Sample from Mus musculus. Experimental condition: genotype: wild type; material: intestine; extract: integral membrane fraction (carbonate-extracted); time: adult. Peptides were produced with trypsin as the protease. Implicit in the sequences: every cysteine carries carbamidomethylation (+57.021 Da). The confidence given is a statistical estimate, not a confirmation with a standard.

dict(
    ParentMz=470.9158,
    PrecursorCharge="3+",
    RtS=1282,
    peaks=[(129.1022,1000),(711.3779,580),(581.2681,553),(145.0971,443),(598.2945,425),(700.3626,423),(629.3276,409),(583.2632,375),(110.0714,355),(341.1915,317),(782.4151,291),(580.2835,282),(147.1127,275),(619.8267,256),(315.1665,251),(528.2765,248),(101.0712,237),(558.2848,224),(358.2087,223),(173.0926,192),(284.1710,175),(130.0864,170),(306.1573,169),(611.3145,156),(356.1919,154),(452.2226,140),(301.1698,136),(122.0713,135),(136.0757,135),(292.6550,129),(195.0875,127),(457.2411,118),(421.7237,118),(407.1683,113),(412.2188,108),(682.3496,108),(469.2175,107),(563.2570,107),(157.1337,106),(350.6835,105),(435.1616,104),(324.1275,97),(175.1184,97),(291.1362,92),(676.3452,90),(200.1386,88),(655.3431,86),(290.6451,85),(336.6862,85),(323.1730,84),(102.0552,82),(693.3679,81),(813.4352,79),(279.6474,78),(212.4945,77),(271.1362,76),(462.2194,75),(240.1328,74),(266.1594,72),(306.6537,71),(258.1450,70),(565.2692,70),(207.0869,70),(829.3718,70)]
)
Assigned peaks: 147.1127 [y1]; 284.1710 [y2]; 341.1915 [y3]; 598.2945 [y5]; 711.3779 [y6]; 356.1919 [y6^2+]; 782.4151 [y7]; 619.8267 [y11^2+]; 655.3431 [y12^2+]; 173.0926 [b2]; 558.2848 [b5]; 279.6474 [b5^2+]; 629.3276 [b6]; 315.1665 [b6^2+]; 700.3626 [b7]; 350.6835 [b7^2+]; 129.1022 [y1-H2O]; 130.0864 [y1-NH3]; 266.1594 [y2-H2O]; 452.2226 [y4-H2O]; 580.2835 [y5-H2O]; 581.2681 [y5-NH3]; 290.6451 [y5-H2O^2+]; 291.1362 [y5-NH3^2+]; 693.3679 [y6-H2O]; 412.2188 [b4-H2O]; 271.1362 [b5-NH3^2+]; 611.3145 [b6-H2O]; 306.1573 [b6-H2O^2+]; 306.6537 [b6-NH3^2+]; 682.3496 [b7-H2O]; 145.0971 [a2]; 195.0875 [GH internal]; 200.1386 [AK internal]; 240.1328 [KE-H2O internal]; 258.1450 [KE internal]; 324.1275 [EGH internal]; 457.2411 [AKEQ internal]; 101.0712 [immonium Q]; 102.0552 [immonium E]; 110.0714 [immonium H]
First choice: TAKEQAALQEGHK
Estimated confidence: confident
Modified residues: none | Intensity explained: 76% | Bonds covered: 9 of 12 | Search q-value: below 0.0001 | Taxon: Mus musculus | Measured neutral mass: 1409.726 Da | Order taken from the database: K3-Q5, Q9-E10